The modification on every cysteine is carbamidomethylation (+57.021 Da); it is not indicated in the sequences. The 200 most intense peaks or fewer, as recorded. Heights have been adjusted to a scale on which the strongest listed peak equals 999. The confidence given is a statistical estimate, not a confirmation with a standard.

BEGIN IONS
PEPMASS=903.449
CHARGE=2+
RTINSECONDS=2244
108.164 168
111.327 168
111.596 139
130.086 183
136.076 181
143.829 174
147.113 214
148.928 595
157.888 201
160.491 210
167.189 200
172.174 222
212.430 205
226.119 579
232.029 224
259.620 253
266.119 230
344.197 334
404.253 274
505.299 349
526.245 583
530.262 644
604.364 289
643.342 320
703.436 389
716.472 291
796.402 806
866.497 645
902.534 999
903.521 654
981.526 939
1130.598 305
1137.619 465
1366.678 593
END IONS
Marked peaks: y1 = 147.11, y4 = 404.25, y5 = 505.30, y6 = 604.36, y7 = 703.44, y8 = 866.50, y9 = 981.53, y11 = 1137.62, y13 = 1366.68, y15 2+ = 796.40, y1-NH3 = 130.09, int. PQ = 226.12, immonium Y = 136.08
Top hit: VDPQNDGVN[Deamidated]YVVTSGLK (prob. 99%)
Calculated monoisotopic mass: 1804.8843 Da
Intensity explained: 45%
Bond coverage: 10 of 16
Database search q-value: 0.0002
Observed mass: 1804.883 Da
Order taken from the database: V1-D2, P3-Q4, N5-D6, G7-V8, S14-L16

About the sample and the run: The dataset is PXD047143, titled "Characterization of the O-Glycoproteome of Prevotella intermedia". This one is from Prevotella intermedia ATCC 25611 = DSM 20706. Recorded for this sample: strain: ATCC 25611. Proteolysis was carried out with trypsin. Acquisition was done on Orbitrap Fusion Lumos.